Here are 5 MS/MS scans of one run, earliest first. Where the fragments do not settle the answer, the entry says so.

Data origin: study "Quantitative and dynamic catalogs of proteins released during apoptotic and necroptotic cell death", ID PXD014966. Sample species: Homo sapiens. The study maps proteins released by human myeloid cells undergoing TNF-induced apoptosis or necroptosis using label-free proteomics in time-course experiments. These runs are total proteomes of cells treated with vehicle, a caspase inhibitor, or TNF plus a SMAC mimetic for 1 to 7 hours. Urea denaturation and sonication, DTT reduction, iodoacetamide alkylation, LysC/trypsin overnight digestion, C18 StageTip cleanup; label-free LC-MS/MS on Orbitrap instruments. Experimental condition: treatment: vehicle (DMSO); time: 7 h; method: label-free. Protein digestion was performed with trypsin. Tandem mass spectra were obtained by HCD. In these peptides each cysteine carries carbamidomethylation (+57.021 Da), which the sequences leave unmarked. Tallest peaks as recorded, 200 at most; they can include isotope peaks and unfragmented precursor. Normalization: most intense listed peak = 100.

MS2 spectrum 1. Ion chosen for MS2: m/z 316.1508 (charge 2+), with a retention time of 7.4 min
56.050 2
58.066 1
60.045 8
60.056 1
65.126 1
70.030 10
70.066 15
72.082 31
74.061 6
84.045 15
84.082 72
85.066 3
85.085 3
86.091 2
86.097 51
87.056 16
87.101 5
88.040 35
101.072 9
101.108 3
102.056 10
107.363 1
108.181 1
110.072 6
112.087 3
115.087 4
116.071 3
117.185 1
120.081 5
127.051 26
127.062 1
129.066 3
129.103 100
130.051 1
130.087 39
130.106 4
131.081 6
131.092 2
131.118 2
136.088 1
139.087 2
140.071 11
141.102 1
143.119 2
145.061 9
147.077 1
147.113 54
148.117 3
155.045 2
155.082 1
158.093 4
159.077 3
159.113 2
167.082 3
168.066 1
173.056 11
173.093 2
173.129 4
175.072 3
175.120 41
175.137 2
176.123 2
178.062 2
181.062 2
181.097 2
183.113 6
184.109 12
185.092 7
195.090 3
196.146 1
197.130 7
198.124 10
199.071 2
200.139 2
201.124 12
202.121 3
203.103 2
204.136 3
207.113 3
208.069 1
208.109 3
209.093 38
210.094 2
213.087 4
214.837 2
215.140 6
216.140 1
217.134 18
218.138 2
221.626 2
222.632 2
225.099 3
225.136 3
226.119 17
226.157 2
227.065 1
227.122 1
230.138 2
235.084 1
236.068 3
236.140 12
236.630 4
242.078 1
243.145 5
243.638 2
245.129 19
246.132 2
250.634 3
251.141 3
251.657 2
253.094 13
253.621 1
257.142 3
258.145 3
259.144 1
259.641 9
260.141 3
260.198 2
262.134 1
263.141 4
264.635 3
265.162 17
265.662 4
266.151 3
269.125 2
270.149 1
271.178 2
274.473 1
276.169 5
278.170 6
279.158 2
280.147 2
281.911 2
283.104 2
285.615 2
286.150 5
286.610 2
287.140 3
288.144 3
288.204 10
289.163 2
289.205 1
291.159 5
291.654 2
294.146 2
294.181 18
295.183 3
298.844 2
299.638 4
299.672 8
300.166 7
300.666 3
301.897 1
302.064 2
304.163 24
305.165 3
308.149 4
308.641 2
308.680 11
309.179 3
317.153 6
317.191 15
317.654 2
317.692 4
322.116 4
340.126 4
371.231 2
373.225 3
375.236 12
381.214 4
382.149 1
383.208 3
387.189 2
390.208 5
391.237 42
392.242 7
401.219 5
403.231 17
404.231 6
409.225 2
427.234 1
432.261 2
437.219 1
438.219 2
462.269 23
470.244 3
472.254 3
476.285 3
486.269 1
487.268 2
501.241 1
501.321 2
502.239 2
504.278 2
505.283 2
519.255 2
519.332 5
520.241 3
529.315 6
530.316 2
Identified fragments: none
ID: no reliable match

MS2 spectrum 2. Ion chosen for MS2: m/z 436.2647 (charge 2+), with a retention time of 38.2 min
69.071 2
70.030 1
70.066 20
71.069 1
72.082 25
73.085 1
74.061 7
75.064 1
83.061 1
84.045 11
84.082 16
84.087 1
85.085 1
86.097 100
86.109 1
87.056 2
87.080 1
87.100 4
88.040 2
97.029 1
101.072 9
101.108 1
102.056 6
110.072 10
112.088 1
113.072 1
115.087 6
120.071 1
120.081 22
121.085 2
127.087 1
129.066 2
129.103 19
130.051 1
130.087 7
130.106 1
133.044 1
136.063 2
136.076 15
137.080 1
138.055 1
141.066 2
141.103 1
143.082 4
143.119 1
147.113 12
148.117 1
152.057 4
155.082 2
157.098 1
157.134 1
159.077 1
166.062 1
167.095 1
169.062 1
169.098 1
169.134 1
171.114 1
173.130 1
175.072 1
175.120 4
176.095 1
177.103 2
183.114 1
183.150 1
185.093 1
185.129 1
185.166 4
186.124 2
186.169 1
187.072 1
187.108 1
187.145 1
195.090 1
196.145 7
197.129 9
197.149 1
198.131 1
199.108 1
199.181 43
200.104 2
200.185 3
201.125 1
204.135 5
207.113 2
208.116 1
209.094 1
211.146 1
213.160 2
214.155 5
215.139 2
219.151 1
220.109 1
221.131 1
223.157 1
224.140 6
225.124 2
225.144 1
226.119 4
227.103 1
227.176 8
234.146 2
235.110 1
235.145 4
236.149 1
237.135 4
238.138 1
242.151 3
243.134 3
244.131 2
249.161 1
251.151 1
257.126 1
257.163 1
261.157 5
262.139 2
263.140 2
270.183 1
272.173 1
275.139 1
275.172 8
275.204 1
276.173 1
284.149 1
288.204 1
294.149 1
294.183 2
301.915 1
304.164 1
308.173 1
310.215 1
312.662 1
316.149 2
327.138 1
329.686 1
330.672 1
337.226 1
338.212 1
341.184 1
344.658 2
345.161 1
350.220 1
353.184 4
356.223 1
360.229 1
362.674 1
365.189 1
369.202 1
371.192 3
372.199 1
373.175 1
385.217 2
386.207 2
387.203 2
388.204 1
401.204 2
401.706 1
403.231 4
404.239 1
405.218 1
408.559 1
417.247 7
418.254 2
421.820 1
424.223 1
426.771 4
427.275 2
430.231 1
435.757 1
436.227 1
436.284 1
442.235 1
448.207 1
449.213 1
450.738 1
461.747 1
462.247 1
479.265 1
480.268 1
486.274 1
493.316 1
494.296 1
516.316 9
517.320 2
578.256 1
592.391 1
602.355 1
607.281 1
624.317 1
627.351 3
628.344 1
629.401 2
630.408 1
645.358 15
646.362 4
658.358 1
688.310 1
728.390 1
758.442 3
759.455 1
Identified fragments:
84.045  E-H2O immonium
84.082  K-NH3 immonium
85.085  K-NH3 immonium isotope
86.097  L/I immonium
101.072  Q immonium
101.108  K immonium
102.056  E immonium
129.066  int(AG)
129.103  y_1-H2O
130.087  y_1-NH3
130.106  y_1-H2O isotope
147.113  y_1
148.117  y_1 isotope
186.124  y_2-H2O
187.108  y_2-NH3
199.181  a_2
200.104  int(QA)
200.185  a_2 isotope
204.135  y_2
214.155  int(LQ-CO)
215.139  int(IE-CO)
225.124  int(IE-H2O)
227.176  b_2
242.151  int(LQ)
243.134  int(IE)
257.126  int(QAG)
257.163  y_3-H2O
275.172  y_3
276.173  y_3 isotope
338.212  b_3-H2O
353.184  int(ELQ-H2O)
356.223  b_3
371.192  int(ELQ)
372.199  int(ELQ) isotope
385.217  y_4-H2O
386.207  y_4-NH3
403.231  y_4
516.316  y_5
517.320  y_5 isotope
627.351  y_6-H2O
645.358  y_6
646.362  y_6 isotope
758.442  y_7
ID: LIELQAGK
Probability: 98%
Theoretical neutral mass: 870.5175 Da
Precursor mass error: -3.0 ppm
Protein: Glucosidase 2 subunit beta (PRKCSH, P14314)
Residues: 159-166
Stretches of unproven order: none

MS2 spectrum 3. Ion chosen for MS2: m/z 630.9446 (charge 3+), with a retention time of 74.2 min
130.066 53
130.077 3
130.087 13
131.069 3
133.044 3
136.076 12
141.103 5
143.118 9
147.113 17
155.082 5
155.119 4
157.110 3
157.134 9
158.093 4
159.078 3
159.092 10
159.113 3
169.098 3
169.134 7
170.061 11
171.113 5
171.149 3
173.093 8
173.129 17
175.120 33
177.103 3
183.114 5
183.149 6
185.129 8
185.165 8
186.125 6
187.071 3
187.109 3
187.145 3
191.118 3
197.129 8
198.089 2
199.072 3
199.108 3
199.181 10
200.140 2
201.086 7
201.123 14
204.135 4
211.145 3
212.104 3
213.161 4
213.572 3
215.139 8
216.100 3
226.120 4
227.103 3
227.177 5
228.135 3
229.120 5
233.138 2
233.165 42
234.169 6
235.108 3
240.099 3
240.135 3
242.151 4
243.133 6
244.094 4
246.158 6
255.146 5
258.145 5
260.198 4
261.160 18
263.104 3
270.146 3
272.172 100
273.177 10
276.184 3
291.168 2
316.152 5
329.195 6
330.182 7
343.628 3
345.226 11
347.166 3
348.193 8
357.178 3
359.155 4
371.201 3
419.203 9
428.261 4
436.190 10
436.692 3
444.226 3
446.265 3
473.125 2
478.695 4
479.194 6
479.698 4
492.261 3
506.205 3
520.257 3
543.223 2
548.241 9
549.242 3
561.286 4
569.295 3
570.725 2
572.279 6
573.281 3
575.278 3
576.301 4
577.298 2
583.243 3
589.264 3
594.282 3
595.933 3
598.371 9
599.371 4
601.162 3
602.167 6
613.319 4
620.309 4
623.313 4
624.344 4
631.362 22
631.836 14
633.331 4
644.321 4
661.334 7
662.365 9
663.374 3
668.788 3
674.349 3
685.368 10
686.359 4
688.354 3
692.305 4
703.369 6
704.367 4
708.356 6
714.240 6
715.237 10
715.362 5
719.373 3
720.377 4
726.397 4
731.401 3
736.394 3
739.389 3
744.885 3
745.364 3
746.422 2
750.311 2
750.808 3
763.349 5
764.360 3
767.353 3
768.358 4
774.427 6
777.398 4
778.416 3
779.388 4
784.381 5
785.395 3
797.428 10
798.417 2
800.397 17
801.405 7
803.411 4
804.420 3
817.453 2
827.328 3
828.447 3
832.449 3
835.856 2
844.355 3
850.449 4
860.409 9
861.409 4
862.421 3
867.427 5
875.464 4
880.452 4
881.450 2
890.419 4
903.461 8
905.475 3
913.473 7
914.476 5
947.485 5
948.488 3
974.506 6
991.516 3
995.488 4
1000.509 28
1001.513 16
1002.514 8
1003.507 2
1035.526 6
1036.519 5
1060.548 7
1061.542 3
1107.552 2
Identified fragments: none
ID: no reliable match
Some peaks fit a peptide that may have been co-isolated: FLSLDLQGDPR (2+), giving y_1 175.120, b_2 261.160, y_2 272.172, b_3 348.193, y_5 572.279, b_5 576.301, y_6 685.368, y_8 913.473, y_9 1000.509

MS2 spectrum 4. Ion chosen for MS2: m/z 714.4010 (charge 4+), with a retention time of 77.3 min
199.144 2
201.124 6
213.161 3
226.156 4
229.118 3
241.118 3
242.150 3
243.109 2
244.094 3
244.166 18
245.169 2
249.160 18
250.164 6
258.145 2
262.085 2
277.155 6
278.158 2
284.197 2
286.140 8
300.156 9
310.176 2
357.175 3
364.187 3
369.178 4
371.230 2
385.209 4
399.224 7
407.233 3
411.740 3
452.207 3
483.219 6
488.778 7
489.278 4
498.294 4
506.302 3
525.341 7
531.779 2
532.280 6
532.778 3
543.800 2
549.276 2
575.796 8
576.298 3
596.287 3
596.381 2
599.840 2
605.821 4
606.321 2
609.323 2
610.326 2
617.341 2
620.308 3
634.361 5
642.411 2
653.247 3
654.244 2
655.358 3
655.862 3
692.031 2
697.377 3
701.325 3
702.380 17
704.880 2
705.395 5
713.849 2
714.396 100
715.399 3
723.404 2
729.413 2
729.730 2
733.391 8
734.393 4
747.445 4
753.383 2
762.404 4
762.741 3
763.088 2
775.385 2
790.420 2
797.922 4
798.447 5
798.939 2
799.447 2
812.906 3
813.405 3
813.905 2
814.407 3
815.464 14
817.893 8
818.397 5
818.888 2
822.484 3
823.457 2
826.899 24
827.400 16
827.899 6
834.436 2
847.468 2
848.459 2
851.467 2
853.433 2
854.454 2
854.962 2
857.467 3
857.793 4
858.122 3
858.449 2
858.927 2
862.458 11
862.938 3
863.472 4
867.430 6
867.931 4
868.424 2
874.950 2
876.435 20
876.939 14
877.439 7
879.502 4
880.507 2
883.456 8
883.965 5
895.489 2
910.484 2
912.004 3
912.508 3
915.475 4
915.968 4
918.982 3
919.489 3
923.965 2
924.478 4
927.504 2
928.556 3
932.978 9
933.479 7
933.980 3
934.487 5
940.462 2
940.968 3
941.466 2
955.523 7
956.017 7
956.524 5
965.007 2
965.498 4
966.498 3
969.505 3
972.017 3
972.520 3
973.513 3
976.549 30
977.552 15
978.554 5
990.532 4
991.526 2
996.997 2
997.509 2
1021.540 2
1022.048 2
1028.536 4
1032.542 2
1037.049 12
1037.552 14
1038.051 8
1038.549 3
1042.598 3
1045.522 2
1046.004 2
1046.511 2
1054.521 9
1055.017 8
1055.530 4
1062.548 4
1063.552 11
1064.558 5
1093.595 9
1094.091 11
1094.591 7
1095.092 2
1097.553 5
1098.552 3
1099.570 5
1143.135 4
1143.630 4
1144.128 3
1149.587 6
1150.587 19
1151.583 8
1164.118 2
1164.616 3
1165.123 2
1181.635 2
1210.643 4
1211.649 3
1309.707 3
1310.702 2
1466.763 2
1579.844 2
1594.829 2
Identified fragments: none
ID: no peptide assigned

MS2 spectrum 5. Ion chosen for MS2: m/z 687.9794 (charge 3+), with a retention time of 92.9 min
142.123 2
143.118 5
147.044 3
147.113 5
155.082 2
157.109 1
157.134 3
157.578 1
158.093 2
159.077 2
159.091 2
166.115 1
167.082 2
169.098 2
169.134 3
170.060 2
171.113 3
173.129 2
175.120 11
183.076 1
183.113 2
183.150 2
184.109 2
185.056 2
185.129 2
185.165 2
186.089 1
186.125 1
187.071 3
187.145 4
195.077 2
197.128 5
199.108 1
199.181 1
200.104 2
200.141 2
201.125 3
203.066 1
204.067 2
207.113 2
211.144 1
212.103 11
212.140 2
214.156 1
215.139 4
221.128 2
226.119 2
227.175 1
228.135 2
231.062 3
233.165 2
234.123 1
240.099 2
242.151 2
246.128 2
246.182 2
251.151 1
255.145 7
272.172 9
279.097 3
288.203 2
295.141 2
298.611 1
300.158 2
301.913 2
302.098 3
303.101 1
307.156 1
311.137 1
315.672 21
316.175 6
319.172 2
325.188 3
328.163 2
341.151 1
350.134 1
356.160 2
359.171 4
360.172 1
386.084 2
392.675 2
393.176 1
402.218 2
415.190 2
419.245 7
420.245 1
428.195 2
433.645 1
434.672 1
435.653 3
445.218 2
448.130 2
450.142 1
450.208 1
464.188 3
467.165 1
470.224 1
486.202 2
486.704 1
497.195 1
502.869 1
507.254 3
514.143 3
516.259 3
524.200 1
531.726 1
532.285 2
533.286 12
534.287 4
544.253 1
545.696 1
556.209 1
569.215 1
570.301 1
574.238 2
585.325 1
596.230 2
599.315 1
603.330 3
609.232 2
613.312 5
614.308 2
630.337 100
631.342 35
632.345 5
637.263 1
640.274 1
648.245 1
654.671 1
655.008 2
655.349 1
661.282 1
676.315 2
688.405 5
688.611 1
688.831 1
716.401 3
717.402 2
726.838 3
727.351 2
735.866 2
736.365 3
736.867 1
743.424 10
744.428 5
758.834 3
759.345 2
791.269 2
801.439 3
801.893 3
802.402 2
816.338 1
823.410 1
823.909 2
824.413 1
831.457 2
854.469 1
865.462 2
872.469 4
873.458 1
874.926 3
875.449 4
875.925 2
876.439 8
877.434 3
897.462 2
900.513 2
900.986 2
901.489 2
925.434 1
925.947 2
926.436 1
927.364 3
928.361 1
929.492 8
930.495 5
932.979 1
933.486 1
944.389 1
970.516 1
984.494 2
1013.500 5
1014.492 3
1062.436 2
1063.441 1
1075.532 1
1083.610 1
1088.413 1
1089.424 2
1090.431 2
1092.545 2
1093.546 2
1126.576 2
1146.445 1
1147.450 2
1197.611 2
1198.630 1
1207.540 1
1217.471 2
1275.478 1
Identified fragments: none
ID: none found